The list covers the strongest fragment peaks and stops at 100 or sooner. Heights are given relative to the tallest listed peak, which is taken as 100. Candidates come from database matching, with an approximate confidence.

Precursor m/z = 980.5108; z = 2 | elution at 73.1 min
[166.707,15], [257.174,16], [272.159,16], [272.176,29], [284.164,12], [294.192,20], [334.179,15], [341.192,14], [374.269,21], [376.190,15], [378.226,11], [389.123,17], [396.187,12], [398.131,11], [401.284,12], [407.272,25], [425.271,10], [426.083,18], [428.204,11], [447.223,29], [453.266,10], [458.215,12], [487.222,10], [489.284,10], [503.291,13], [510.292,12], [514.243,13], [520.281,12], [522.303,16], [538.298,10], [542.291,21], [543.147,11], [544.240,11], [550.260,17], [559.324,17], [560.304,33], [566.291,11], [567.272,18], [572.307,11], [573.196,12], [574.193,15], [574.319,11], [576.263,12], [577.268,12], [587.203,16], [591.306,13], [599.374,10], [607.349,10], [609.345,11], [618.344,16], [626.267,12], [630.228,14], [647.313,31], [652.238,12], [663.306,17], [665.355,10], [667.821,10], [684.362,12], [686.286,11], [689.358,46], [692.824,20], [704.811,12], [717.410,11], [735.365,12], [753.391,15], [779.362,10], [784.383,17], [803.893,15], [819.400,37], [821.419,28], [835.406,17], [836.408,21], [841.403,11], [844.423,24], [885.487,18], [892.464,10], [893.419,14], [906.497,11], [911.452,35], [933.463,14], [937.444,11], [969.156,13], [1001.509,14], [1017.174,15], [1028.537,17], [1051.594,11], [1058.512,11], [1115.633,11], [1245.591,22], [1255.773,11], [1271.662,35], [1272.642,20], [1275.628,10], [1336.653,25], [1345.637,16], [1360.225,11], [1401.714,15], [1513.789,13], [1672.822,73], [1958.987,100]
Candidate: LADFLEPELITAPYDPR
Confidence in the match: 99%
Mods: none | Molecular formula: C91H138N20O28 | Calculated monoisotopic mass: 1958.9989 Da | Protein: Uncharacterized protein (CHLRE_06g304350v5, A8IN92) | Residues whose order the peaks leave open: L1-F4, P7-L9, T11-A12, Y14-D15, P16-R17
Peak assignments:
| m/z | ion |
|---|---|
| 272.159 | a3 |
| 272.176 | y2 |
| 447.223 | b4 |
| 542.291 | b5-18 |
| 550.260 | y4 |
| 560.304 | b5 |
| 647.313 | y5 |
| 689.358 | b6 |
| 819.400 | y7 |
| 1028.537 | b9 |
| 1271.662 | y11 |
| 1513.789 | y13 |

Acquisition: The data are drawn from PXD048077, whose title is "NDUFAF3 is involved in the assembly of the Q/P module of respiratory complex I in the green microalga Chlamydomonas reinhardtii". The origin of the sample is Chlamydomonas reinhardtii. Conditions of this sample: material: purified mitochondria; extract: immunoprecipitation eluate. Proteins were cut into peptides with trypsin. The mass spectrometer used for acquisition was Q Exactive.